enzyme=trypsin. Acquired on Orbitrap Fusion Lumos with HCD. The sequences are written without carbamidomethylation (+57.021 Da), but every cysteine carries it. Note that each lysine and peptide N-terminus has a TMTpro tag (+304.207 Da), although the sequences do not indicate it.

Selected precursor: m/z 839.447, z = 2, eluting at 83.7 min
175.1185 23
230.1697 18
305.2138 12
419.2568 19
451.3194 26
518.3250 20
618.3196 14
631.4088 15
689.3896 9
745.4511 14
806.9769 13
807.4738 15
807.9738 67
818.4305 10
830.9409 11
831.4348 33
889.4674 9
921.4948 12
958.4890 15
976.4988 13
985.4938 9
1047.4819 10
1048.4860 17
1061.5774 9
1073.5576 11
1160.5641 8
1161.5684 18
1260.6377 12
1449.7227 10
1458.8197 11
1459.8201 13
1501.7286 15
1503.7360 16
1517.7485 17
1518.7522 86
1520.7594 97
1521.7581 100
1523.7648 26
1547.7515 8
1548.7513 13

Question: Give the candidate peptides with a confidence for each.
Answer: NVINWENVTER
Conf.: almost certain, 99%
Also possible: none found

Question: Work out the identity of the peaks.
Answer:
- 175.1185: y1
- 518.3250: b2
- 419.2568: b1
- 631.4088: b3
- 618.3196: y5
- 745.4511: b4
- 305.2138: whole tag
- 830.9409: prec-NH3²⁺
- 1047.4819: y8
- 1160.5641: y9

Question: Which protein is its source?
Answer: Superoxide dismutase [Mn], mitochondrial (SOD2, P04179), residues 206 to 216.

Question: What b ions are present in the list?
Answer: b1, b2, b3 and b4.

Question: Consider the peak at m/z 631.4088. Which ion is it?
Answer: The peak at m/z 631.4088 comes from b3, that is, the first 3 residues (NVI), charge 1+.